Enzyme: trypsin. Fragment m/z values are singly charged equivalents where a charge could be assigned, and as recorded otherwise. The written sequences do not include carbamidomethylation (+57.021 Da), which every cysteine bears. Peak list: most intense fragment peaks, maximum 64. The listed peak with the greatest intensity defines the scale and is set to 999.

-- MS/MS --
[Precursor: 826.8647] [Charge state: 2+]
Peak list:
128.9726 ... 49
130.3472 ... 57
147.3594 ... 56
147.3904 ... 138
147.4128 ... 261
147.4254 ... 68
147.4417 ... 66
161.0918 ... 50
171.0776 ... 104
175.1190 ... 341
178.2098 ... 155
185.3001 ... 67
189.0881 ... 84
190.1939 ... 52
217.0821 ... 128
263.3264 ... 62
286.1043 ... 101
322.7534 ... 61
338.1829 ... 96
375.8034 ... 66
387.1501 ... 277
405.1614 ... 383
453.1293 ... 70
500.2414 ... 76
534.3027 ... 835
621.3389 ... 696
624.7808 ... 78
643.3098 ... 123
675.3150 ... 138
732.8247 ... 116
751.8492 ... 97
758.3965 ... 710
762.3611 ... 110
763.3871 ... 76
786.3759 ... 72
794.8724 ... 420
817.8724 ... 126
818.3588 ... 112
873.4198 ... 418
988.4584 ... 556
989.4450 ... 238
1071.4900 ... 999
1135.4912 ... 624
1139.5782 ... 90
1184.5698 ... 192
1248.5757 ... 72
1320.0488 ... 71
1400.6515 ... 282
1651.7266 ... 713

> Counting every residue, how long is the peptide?
14 residues.

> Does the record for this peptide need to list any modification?
Yes, record oxidation on M6.

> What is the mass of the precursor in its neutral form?
The neutral mass is 1651.715 Da, from (m/z − 1.00728) × 2.

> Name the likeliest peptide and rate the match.
STDTLM[Oxidation]DDHSPVYR
P(correct): 99%

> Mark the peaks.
{"y1+": 175.12, "y2+": 338.18, "y4+": 534.30, "y5+": 621.34, "y6+": 758.40, "y7+": 873.42, "y8+": 988.46, "y9+": 1135.49, "y10+": 1248.58, "y10++": 624.78, "y11++": 675.32, "y12++": 732.82, "b2+": 189.09, "b4+": 405.16, "y9-CH4SO+": 1071.49, "y10-CH4SO+": 1184.57, "y11-CH4SO++": 643.31, "y12-CH4SO+": 1400.65, "b2-H2O+": 171.08, "b3-H2O+": 286.10, "b4-H2O+": 387.15, "b5-H2O+": 500.24, "a2+": 161.09, "precursor-CH4SO++": 794.87, "precursor-H2O++": 817.87, "precursor-NH3++": 818.36, "internal-TD": 217.08}

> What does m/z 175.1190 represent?
mz=175.1190; ion=y1+; description=the last residue (R), charge 1+

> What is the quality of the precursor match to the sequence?
The calculated value is m/z 826.8647, and the resulting error is 0.0 ppm.

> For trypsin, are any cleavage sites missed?
Count: 0.